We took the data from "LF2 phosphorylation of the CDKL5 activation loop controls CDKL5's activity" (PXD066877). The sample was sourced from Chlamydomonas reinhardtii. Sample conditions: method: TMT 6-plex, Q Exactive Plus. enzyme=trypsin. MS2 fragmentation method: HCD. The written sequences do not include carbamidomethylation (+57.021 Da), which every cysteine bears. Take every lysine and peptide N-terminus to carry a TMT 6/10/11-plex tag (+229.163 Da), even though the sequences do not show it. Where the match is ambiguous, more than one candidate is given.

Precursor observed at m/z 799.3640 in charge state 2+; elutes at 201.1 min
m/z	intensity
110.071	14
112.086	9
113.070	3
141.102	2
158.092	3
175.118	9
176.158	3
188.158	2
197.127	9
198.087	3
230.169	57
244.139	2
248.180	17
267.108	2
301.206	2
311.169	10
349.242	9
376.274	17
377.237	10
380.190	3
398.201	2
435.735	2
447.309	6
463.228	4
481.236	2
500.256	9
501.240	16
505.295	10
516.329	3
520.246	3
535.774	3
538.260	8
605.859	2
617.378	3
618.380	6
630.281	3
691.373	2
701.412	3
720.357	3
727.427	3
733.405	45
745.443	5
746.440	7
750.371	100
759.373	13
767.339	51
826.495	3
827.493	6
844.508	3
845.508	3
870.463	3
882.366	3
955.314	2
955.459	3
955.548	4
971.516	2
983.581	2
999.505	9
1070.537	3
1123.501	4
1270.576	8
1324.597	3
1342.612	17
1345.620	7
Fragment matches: 750.371 is precursor-H3PO4++; 230.169 is whole tag; 767.339 is y7-H3PO4+; 733.405 is b4+; 501.240 is y5-H3PO4+; 110.071 is imm(H); 377.237 is b1+; 505.295 is b2+; 500.256 is b6++; 175.118 is y1+; 999.505 is b6+; 349.242 is a1+; 112.086 is imm(R-NH3); 618.380 is b3+; 1123.501 is y10-H3PO4+; 870.463 is b5+; 535.774 is b7++; 158.092 is y1-NH3+; 882.366 is y8-H3PO4+; 1070.537 is b7+; 630.281 is y6-H3PO4+; 244.139 is y2-H3PO4+; 971.516 is a6+; 267.108 is int. HE; 435.735 is b5++
Interpretation: FQLDHEAGES[Phospho]R - 0.99
Modifications: phosphorylation on S10; Chemical formula: C62[13C]4H102N18[15N]O25P; Calculated mass: 1596.7136 Da; Mass error: -0.1 ppm; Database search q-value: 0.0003; Species: Chlamydomonas reinhardtii; Precursor neutral mass: 1596.713 Da